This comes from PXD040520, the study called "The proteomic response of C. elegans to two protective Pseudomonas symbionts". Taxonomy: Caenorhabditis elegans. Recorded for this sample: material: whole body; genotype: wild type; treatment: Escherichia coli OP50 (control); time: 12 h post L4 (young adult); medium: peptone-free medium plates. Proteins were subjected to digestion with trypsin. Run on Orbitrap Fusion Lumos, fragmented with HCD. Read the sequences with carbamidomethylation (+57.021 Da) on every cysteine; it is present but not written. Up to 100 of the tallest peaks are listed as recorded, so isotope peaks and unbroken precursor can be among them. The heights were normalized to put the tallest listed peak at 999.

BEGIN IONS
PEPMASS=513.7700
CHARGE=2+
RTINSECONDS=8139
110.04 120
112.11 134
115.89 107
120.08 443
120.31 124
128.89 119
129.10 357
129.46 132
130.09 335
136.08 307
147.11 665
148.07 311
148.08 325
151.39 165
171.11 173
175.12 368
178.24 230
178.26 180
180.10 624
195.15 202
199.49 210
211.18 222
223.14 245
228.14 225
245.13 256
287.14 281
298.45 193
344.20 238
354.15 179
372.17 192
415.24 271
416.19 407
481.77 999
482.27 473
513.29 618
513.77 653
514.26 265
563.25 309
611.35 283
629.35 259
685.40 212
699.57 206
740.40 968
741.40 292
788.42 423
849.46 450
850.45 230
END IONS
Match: [+26.0157]-IM[+15.9949]EFFGLK (90%)
Mods: an acetaldehyde adduct on the N-terminus and oxidation on M2
Calculated mass: 1025.5256 Da
Explained intensity: 41%
Backbone bonds with an ion: 4 of 7
Source protein: Protein disulfide-isomerase 2 (pdi-2, Q17770)
Protein's organism: Caenorhabditis elegans
Order not shown by the fragments: I1-M2, F5-L7
Fragment annotation: 481.77 -> precursor-CH4SO++; 740.40 -> y6; 147.11 -> y1; 482.27 -> precursor-CH4SO++ isotope; 120.08 -> immonium F; 416.19 -> b3; 129.10 -> y1-H2O; 130.09 -> y1-NH3; 563.25 -> b4; 741.40 -> y6 isotope; 611.35 -> y5; 287.14 -> b2; 223.14 -> b2-CH4SO; 112.11 -> a1